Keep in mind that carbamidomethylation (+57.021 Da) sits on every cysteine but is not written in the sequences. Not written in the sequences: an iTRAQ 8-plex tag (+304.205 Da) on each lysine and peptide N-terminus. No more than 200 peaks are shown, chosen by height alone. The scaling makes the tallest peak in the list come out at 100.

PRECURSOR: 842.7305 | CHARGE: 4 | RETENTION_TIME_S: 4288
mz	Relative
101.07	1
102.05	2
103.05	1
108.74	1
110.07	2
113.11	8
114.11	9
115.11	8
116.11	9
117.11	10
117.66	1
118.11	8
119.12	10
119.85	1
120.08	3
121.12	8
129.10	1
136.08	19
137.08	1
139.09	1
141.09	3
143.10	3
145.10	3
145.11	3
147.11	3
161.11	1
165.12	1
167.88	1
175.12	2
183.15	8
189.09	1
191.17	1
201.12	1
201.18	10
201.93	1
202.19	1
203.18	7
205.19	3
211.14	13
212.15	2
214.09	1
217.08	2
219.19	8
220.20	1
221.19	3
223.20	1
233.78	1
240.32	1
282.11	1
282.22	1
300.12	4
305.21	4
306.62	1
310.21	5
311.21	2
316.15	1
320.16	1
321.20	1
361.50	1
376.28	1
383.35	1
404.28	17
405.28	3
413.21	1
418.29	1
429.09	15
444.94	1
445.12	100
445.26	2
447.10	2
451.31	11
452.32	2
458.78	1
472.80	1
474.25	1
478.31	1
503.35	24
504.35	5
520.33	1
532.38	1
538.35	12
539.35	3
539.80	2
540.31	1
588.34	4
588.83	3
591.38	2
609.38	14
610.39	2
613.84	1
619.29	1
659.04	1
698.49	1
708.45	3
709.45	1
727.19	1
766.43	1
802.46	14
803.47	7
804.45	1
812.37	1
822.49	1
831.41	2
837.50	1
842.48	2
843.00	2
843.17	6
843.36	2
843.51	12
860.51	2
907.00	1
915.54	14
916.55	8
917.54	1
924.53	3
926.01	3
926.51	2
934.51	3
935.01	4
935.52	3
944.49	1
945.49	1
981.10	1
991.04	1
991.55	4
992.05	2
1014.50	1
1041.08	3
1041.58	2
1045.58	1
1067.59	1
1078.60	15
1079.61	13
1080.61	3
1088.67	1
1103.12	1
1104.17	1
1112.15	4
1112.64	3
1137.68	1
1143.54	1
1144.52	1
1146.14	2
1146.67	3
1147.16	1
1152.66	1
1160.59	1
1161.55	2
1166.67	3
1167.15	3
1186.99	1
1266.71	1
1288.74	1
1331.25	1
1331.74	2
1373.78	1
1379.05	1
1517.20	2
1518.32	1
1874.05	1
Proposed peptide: VVPSDLYPLVLGFLRDNQLSEVASK (confidence 99%)
PTMs: only the fixed ones; Calculated mass: 3366.9013 Da; Cleavages seen: 14 of 24; Protein: Nucleolar and coiled-body phosphoprotein 1 (Nolc1, P41777); Order taken from the database: P3-D5, P8-L9, G12-L19
Peak assignments:
imm. Q	101.07
imm. E	102.05
reporter	113.11
reporter	114.11
reporter	115.11
reporter	116.11
reporter	117.11
reporter	118.11
reporter	119.12
reporter	121.12
imm. Y	136.08
imm. Y isotope	137.08
int(PSD-18)	282.11
int(PSD)	300.12
tag ion	305.21
int(PLV)	310.21
int(PLV) isotope	311.21
int(SDL)	316.15
a1	376.28
b1	404.28
b1 isotope	405.28
y1	451.31
y1 isotope	452.32
b2	503.35
b2 isotope	504.35
y2	538.35
y2 isotope	539.35
y3-18	591.38
y3	609.38
y3 isotope	610.39
y4	708.45
y4 isotope	709.45
b5	802.46
b5 isotope	803.47
y5	837.50
b6	915.54
b6 isotope	916.55
b6 2nd isotope	917.54
y6	924.53
y14-17^2+	926.01
y14-17^2+ isotope	926.51
y14^2+	934.51
y14^2+ isotope	935.01
y14^2+ 2nd isotope	935.52
y15^2+	991.04
b7	1078.60
b7 isotope	1079.61
b7 2nd isotope	1080.61
b9	1288.74

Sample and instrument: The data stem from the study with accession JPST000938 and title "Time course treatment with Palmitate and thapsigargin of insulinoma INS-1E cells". The sample analysed here came from Rattus rattus. Proteins were cut into peptides with trypsin. Fragmentation by HCD; spectra measured on LTQ Orbitrap Velos.